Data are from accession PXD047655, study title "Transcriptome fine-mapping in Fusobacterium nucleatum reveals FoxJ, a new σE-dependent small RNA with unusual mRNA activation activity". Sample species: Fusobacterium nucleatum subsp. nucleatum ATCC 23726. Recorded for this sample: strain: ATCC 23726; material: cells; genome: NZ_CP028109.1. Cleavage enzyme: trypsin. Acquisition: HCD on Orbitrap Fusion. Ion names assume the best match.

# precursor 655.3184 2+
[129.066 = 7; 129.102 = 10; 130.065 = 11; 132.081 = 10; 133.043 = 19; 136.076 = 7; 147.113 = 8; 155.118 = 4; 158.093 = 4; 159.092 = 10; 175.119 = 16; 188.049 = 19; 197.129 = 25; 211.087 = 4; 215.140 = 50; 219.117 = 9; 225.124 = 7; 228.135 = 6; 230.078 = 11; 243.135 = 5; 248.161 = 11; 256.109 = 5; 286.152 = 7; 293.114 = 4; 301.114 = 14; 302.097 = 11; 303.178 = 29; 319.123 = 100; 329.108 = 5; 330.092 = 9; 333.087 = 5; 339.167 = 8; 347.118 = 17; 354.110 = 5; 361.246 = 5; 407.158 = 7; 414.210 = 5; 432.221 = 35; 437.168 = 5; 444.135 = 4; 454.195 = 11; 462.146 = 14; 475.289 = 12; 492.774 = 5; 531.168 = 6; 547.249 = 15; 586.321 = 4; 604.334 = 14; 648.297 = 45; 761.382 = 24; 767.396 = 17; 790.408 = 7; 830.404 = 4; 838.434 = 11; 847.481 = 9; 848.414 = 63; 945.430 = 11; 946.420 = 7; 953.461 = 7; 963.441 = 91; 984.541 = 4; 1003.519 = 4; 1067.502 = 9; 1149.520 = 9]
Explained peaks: y1 = 147.113; y2 = 248.161; y3 = 361.246; y4 = 475.289; y5 = 604.334; y6 = 767.396; y7 = 838.434; y8 = 953.461; y9 = 1067.502; b2 = 243.135; y1-18 = 129.102; y5-18 = 586.321; b2-18 = 225.124; b3-18 = 339.167; b4-18 = 454.195; a2 = 215.140; imm. Y = 136.076
Leading candidate: EINDAYENLTK
Confidence in the match: firm
Molecular formula: C56H88N14O22
Share of listed intensity explained: 21%
Cleavages seen: 9 of 10
Protein: DnaJ domain protein (HMPREF0397_1242, D5RDF7)
Species: Fusobacterium nucleatum
Order taken from the database: E1-I2
Probably mixed in: C(+57.02)WDSLTDEQR (2+), giving y1 = 175.119; y2 = 303.178; b2 = 347.118; y3 = 432.221; b3 = 462.146; y4 = 547.249; y5 = 648.297; y6 = 761.382; y7 = 848.414; y8 = 963.441; y9 = 1149.520